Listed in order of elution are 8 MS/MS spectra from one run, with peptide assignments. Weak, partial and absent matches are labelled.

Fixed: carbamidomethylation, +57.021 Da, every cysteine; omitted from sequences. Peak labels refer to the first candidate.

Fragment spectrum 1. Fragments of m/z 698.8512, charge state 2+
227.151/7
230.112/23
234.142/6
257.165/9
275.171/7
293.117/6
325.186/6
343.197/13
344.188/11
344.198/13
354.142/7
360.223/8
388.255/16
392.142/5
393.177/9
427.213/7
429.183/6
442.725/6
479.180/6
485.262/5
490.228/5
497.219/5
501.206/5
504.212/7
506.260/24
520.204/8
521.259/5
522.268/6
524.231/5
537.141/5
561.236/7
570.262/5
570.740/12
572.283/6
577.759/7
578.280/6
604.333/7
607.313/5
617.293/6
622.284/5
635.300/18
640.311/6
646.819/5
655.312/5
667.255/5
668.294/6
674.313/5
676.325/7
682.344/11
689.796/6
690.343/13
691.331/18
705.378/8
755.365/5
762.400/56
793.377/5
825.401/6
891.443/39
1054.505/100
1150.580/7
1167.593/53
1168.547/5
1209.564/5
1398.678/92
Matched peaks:
230.112,b2
275.171,y2
325.186,b3-H2O
343.197,b3
344.188,y6-H2O^2
388.255,y3
506.260,b4
604.333,y5
617.293,b5-H2O
635.300,b5
674.313,b6-H2O
690.343,prec-NH3^2
705.378,y6
762.400,y7
793.377,b7
891.443,y8
1054.505,y9
1167.593,y10
What it could be:
#1 TQIYEGTSEIQK | 99%

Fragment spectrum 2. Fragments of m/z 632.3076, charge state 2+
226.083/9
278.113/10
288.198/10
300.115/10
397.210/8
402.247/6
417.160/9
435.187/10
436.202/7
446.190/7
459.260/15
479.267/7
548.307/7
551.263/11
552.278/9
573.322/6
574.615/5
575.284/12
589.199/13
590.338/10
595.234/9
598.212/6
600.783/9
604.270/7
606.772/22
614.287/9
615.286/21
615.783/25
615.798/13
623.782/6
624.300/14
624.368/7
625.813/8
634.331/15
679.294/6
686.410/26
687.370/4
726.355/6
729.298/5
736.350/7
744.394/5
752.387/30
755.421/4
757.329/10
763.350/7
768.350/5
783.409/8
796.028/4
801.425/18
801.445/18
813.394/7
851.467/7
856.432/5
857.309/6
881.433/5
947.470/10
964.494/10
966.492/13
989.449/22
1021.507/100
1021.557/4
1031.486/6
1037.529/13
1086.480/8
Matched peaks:
226.083,b2-NH3
288.198,y2
402.247,y3
459.260,y4
575.284,y10^2
623.782,prec-NH3^2
801.425,y7
947.470,y8-NH3
964.494,y8
1021.507,y9
What it could be:
#1 NQGYN(+0.98)NIGNLR | 50%
#2 NQGYNN(+0.98)IGNLR | 45%
The doubt is over which residue is modified.

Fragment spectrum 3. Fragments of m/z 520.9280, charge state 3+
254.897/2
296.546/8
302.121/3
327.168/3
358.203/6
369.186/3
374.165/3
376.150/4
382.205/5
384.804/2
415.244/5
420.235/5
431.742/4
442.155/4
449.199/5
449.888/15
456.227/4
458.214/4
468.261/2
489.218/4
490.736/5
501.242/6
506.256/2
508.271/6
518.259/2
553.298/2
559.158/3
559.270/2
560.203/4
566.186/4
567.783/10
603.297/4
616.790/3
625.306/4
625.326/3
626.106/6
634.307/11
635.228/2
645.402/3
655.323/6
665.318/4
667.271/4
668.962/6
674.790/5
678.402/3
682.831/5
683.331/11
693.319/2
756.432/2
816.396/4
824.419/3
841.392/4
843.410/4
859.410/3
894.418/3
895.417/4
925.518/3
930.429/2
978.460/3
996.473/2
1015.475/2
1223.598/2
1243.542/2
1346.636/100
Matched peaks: nothing assigned
What it could be: unknown

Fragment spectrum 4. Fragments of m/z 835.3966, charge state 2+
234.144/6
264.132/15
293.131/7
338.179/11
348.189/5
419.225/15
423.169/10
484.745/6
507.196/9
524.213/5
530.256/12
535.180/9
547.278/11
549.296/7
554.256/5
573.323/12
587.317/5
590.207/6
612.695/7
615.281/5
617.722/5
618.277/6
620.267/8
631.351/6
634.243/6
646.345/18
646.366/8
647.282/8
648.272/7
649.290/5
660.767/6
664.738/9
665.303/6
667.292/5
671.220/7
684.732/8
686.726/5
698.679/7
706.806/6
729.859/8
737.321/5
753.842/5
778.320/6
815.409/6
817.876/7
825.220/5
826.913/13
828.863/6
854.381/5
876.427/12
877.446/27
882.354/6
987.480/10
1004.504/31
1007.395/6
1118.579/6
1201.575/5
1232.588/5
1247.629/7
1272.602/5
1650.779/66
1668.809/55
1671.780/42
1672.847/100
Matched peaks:
234.144,y2
264.132,a2
348.189,y3
419.225,y4
423.169,b3
530.256,y5-NH3
535.180,b4-NH3
547.278,y5
646.345,y6
647.282,b5-H2O
648.272,b5-NH3
665.303,b5
876.427,y8
987.480,y9-NH3
1004.504,y9
What it could be:
#1 QYMEIQTEVQANSK with an M+1 precursor | 80%
#2 QYMEIQ(+0.98)TEVQANSK | 10%
A deamidated peptide is hard to tell from a heavier isotope of the unmodified one.

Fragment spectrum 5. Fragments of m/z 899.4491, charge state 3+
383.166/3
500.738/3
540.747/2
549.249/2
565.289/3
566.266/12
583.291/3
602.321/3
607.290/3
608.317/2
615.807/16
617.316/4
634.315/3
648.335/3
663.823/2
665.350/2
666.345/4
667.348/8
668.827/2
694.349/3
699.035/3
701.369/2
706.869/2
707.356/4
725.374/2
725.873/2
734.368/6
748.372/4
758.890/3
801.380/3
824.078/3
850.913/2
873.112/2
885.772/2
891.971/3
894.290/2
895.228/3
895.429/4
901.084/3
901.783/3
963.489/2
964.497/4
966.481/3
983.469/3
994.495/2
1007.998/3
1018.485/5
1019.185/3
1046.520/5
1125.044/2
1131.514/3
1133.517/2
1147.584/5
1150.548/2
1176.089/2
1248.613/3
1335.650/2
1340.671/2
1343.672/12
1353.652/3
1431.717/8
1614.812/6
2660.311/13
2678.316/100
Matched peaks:
500.738,b10-NH3^2
566.266,b11^2
583.291,y11^2
607.290,b12-NH3^2
615.807,b12^2
648.335,y6-H2O
663.823,b13-NH3^2
666.345,y6
668.827,y13-NH3^2
707.356,b14-NH3^2
963.489,y9
966.481,b19^2
1046.520,y10-H2O
1125.044,y22-H2O^2
1131.514,b11
1147.584,y11-H2O
1176.089,y23-NH3^2
1248.613,y12-H2O
1335.650,y13-H2O
1343.672,b13
1353.652,y13
1614.812,b16-H2O
What it could be:
#1 NTITKTDADGNVISTTTT(-18.01)DVPTSFSK | 20%
#2 NTITKTDADGNVISTTTTD(-18.01)VPTSFSK | 10%
#3 NTITKTDADGNVISTTT(-18.01)TDVPTSFSK | 5%
#4 something unlisted | 65%
The doubt is over which residue is modified.

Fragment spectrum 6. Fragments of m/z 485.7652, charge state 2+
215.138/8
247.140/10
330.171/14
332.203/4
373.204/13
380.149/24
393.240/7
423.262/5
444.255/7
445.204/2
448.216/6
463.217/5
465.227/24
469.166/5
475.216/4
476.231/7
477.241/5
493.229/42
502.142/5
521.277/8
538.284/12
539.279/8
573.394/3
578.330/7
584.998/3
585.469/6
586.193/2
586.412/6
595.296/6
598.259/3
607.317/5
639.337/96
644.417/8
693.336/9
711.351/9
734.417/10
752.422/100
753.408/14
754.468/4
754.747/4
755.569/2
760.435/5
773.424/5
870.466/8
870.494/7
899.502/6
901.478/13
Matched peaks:
215.138,internal-IT
332.203,b3
380.149,internal-TDY
423.262,y3
493.229,internal-ITDY
538.284,y4
639.337,y5
693.336,b6-H2O
734.417,y6-H2O
752.422,y6
899.502,y7
What it could be:
#1 AFITDYLK | 99%

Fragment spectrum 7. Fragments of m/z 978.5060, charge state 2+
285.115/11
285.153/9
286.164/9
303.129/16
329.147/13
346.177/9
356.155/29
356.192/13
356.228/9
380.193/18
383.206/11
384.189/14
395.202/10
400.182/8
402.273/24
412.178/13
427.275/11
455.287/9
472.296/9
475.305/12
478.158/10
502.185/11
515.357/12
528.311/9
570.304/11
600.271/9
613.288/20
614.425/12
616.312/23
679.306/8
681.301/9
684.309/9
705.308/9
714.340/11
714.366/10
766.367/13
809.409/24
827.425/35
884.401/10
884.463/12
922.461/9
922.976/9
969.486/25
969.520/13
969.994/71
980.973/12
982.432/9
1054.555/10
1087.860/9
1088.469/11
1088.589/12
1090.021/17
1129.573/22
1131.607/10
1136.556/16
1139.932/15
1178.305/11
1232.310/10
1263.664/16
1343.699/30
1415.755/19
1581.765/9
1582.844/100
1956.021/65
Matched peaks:
285.115,b3-H2O
303.129,b3
329.147,internal-NDV
356.155,b4-H2O
384.189,internal-TNAP
400.182,internal-LGDN
402.273,y4
515.357,y5
613.288,b7
614.425,y6
714.340,b8
809.409,b9-H2O
827.425,b9
884.463,b10
969.486,prec-H2O^2
969.994,prec-NH3^2
982.432,b11-NH3
1054.555,y10-H2O
1129.573,y11
1343.699,y13
1582.844,y16
What it could be:
#1 STNAPAATLGDNNDVLAALK | 90%

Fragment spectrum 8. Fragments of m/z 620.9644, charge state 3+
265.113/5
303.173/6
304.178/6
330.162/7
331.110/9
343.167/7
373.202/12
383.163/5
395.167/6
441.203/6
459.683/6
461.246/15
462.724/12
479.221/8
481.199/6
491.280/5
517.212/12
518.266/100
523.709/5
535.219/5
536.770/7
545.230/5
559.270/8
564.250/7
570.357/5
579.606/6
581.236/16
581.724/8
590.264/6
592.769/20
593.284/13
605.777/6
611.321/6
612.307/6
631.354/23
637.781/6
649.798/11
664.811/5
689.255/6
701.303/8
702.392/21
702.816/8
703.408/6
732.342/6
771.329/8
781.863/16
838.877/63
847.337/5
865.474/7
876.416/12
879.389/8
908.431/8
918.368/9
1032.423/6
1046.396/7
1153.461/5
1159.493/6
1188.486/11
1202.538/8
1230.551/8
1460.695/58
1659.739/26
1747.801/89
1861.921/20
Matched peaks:
303.173,y3
461.246,y5
462.724,y10^2
518.266,y6
592.769,y12^2
631.354,y7
702.392,y8
838.877,y16^2
1159.493,b10
1202.538,a11
1230.551,b11
1460.695,y14
1659.739,y16-NH3
1747.801,y17
What it could be:
#1 LADTYLMEAEALGGTGAR with a sodium ion in place of a proton (+21.982 Da); the site is not settled | 90%

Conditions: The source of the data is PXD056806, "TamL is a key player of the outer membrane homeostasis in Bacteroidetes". The sample was prepared from Flavobacterium johnsoniae. Sample details: medium: CYE medium. The protease used was trypsin. Recorded on timsTOF Pro.